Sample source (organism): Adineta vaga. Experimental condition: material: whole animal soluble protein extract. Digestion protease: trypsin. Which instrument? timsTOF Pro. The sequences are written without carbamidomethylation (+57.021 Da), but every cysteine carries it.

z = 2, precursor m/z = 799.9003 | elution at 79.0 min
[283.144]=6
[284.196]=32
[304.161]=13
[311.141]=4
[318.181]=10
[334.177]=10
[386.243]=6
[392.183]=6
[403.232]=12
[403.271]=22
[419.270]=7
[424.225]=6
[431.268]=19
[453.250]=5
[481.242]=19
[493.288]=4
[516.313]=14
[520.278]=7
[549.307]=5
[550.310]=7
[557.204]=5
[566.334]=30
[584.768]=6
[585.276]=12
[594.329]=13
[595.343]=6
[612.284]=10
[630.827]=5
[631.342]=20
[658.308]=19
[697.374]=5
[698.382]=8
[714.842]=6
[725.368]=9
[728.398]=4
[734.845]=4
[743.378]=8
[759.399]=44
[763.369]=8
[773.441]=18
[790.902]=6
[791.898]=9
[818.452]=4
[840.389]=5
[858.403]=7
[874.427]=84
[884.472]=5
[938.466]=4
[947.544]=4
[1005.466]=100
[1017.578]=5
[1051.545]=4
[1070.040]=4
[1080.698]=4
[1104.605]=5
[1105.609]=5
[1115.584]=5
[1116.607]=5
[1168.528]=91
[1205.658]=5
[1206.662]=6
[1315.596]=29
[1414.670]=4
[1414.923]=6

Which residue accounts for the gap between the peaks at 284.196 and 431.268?
Here the gap is 147.072, a match for phenylalanine (F) with its residue mass of 147.068.

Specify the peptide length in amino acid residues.
The peptide is 13 residues long.

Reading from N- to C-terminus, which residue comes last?
That is arginine (R).

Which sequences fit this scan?
LGLFYMDQDLVER, firm

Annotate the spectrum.
y8 (1005.466), y9 (1168.528), y7 (874.427), y6 (759.399), b3 (284.196), a5 (566.334), y10 (1315.596), a4 (403.271), y5 (631.342), int GLFY (481.242), b4 (431.268), y10++ (658.308), y4 (516.313), b5 (594.329), y2 (304.161), y3 (403.232), int GLF (318.181), b6 (725.368), int LFY (424.225), p-H2O++ (790.902), int FY-CO (283.144), y11++ (714.842), y9++ (584.768), a6 (697.374), b7 (840.389), int FYMD (557.204), int FY (311.141), y12-NH3++ (734.845)

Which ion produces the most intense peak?
The m/z 1005.466 peak is y8, meaning the last 8 residues (MDQDLVER), charge 1+.